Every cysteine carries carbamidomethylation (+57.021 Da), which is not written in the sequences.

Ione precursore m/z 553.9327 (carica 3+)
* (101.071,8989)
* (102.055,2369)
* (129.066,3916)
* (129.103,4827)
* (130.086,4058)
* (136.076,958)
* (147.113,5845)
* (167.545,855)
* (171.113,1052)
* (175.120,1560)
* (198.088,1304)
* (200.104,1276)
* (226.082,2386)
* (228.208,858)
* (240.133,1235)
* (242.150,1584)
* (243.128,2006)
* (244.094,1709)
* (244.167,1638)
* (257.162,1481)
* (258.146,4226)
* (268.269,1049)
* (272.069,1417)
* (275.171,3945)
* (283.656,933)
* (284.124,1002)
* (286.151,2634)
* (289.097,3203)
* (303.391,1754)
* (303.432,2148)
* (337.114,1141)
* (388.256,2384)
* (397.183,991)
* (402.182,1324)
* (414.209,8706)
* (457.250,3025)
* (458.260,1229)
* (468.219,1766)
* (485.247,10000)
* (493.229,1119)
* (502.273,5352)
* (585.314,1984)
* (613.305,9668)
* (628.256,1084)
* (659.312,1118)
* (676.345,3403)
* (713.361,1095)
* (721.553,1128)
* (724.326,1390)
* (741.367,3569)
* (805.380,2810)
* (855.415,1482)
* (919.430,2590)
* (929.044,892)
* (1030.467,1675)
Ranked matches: {"REQAQQNECQIQK": "near certain"}
Mods: only the fixed ones; Monoisotopic mass: 1658.7795 Da; Bond coverage: 10 of 12; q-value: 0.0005; Measured neutral mass: 1658.776 Da
Marked peaks:
ion	m/z
b4	485.247
b5	613.305
imm Q	101.071
b3	414.209
y1	147.113
y1-H2O	129.103
y2-NH3	258.146
y1-NH3	130.086
y2	275.171
b6	741.367
y5	676.345
int(CQ)	289.097
a4	457.250
y6	805.380
b2	286.151
y7	919.430
int(NE-H2O)	226.082
y3	388.256
imm E	102.055
b4²⁺	243.128
a5	585.314
b4-NH3	468.219
int(NE)	244.094
y8-NH3	1030.467
int(QI)	242.150
b7	855.415
y2-H2O	257.162
int(CQI)	402.182
int(QA)	200.104
y5-NH3	659.312
b10-NH3²⁺	628.256
b3-NH3	397.183

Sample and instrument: The proteins underwent trypsin digestion. Ion dissociation was performed by HCD.